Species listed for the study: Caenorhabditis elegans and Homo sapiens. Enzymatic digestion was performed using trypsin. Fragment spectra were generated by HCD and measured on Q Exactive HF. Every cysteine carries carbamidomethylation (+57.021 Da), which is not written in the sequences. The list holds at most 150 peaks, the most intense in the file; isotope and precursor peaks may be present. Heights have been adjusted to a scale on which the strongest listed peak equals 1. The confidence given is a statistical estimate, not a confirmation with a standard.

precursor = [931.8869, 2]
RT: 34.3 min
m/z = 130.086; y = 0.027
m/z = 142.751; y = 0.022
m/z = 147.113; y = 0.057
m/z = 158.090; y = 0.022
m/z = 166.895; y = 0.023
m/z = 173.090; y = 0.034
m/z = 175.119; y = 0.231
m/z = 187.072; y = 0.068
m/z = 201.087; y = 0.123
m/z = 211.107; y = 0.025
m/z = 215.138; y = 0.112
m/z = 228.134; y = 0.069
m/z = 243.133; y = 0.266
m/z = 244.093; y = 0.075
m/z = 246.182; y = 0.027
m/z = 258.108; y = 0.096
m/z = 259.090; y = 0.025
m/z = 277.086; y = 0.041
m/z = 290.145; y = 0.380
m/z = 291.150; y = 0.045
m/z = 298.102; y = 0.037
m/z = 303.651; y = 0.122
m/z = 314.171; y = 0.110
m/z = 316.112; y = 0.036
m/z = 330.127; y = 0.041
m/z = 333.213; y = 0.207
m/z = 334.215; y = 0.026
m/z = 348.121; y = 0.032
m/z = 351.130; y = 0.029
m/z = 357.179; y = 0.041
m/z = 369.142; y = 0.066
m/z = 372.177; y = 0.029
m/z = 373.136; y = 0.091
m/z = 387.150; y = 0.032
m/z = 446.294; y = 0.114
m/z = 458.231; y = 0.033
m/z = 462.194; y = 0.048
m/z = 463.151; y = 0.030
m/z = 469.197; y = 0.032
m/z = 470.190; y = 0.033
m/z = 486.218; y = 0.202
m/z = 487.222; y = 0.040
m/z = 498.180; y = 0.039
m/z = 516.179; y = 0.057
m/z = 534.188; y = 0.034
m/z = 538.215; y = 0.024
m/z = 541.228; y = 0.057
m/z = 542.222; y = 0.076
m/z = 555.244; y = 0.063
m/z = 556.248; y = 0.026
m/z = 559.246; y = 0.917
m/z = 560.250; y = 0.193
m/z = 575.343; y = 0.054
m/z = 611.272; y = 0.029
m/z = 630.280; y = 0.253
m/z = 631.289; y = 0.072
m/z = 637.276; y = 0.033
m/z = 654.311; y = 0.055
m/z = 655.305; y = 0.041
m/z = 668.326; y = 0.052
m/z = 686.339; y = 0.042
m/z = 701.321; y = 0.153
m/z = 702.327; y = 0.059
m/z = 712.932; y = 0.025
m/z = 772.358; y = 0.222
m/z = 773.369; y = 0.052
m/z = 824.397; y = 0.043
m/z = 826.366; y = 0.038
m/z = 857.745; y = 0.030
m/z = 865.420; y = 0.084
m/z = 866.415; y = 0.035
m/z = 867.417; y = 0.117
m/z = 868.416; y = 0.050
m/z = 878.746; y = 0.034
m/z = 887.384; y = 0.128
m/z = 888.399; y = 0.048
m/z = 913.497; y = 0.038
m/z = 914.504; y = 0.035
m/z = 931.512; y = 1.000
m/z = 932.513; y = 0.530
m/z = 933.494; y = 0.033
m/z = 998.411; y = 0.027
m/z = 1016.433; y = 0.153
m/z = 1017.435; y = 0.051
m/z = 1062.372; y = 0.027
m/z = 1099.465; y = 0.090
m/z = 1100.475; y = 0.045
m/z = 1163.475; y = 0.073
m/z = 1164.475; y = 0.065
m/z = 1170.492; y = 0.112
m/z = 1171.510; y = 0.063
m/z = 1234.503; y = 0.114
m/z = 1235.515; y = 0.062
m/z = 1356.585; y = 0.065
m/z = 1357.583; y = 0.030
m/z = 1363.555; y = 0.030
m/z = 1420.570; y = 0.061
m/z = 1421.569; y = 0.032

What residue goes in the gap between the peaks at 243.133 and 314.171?
A gap of 71.038 fits alanine (A), residue mass 71.037.

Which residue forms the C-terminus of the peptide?
R (arginine).

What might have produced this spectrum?
* LEAEGEAM[+15.9949]EDAAAPGDDR	confident, 99%

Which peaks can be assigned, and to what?
mz,ion
175.119,y1
290.145,y2
462.194,y4
559.246,y5
630.280,y6
701.321,y7
772.358,y8
887.384,y9
1016.433,y10
1163.475,y11
1234.503,y12
1363.555,y13
1420.570,y14
243.133,b2
314.171,b3
158.090,y1-NH3
541.228,y5-H2O
542.222,y5-NH3
998.411,y10-H2O
1099.465,y11-CH4SO
611.272,b6-H2O
215.138,a2
173.090,EA-CO internal
187.072,EG internal
201.087,EA internal
258.108,AEG internal
277.086,M[+15.9949]E internal
298.102,EGE-H2O internal
316.112,EGE internal
330.127,EAE internal
348.121,EAM[+15.9949] internal
387.150,EAEG internal
463.151,AM[+15.9949]ED internal
291.150,y2 M+1
560.250,y5 M+1
631.289,y6 M+1
702.327,y7 M+1
1017.435,y10 M+1
1100.475,y11-CH4SO M+1
1164.475,y11 M+1
1235.515,y12 M+1
1421.569,y14 M+1

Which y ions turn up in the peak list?
y1, y2, y4, y5, y6, y7, y8, y9, y10, y11, y12, y13 and y14.

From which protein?
Isoform 2 of NADH dehydrogenase [ubiquinone] flavoprotein 3, mitochondrial (NDUFV3, P56181-2, Homo sapiens), residues 400 to 417.